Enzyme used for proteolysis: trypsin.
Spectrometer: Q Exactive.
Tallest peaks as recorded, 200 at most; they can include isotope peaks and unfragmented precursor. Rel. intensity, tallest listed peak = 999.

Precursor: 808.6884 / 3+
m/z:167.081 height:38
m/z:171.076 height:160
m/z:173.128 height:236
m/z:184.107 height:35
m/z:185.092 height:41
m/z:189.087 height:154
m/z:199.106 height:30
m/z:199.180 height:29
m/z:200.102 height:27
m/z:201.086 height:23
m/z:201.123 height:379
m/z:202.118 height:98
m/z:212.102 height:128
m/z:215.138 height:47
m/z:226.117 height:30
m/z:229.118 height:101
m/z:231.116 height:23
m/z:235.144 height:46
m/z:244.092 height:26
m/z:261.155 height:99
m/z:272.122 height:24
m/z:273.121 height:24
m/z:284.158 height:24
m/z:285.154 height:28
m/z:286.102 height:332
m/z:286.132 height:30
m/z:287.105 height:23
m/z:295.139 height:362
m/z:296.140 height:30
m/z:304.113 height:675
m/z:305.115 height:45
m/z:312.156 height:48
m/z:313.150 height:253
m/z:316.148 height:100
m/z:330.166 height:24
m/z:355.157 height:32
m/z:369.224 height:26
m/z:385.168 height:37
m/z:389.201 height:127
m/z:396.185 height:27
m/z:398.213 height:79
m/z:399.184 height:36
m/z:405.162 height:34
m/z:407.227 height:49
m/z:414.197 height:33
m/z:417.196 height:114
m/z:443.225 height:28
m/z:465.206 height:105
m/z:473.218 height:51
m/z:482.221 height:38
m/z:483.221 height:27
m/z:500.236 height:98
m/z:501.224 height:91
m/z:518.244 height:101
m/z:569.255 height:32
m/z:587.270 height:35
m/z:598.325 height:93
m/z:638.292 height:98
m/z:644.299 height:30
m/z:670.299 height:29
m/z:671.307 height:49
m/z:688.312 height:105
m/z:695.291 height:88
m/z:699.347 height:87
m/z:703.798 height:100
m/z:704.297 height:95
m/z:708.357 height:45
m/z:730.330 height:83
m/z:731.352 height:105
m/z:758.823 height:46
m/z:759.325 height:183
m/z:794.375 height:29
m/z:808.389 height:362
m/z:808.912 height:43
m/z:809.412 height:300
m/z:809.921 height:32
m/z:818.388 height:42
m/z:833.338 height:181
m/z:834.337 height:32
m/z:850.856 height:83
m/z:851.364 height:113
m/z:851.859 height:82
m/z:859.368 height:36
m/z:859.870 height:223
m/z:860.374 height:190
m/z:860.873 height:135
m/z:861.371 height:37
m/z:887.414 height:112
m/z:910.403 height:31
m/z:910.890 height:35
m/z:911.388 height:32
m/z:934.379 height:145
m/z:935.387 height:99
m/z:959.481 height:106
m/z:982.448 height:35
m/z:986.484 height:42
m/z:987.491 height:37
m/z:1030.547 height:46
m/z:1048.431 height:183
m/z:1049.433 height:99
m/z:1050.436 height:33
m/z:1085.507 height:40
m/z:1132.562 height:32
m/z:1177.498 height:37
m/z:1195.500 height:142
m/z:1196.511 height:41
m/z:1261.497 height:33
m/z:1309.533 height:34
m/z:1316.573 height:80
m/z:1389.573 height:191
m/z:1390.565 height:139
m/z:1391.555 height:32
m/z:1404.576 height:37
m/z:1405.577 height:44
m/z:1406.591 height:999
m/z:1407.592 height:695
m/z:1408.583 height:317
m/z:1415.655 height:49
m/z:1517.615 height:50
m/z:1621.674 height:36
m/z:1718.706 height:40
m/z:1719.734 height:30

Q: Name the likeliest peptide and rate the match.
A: TSDLTSTPSQPNFNTCTQCHNK
Estimated confidence: 0.99

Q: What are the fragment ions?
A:
261.155  y2
398.213  y3
501.224  y4
730.330  y6
833.338  y7
934.379  y8
1048.431  y9
1195.500  y10
1309.533  y11
1406.591  y12
703.798  y12(2+)
1621.674  y14
1718.706  y15
859.870  y15(2+)
910.403  y16(2+)
189.087  b2
304.113  b3
417.196  b4
518.244  b5
1177.498  y10-H2O
1389.573  y12-NH3
695.291  y12-NH3(2+)
1517.615  y13-NH3
758.823  y13-H2O(2+)
759.325  y13-NH3(2+)
850.856  y15-H2O(2+)
851.364  y15-NH3(2+)
171.076  b2-H2O
286.102  b3-H2O
399.184  b4-H2O
500.236  b5-H2O
587.270  b6-H2O
688.312  b7-H2O
389.201  a4
167.081  int PS-H2O
184.107  int PN-CO
185.092  int PS
199.106  int TP
201.123  int DL-CO
212.102  int PN
215.138  int LT
226.117  int QP
229.118  int DL
295.139  int PSQ-H2O
312.156  int DLT-H2O
313.150  int PSQ
316.148  int SDL
330.166  int DLT
414.197  int TPSQ
287.105  b3-H2O 13C
296.140  int PSQ-H2O 13C
305.115  b3 13C
704.297  y12(2+) 13C
834.337  y7 13C
851.859  y15-NH3(2+) 13C
860.374  y15(2+) 13C
860.873  y15(2+) 13C2
861.371  y15(2+) 13C3
935.387  y8 13C
1049.433  y9 13C
1050.436  y9 13C2
1196.511  y10 13C
1390.565  y12-NH3 13C
1407.592  y12 13C

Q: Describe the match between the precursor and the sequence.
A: theoretical_mz=808.6900; error=-2.0 ppm.

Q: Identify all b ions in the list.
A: b2, b3, b4 and b5.

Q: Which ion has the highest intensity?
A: The peak at m/z 1406.591 is the ion y12, which here means the last 12 residues (PNFNTCTQCHNK), charge 1+.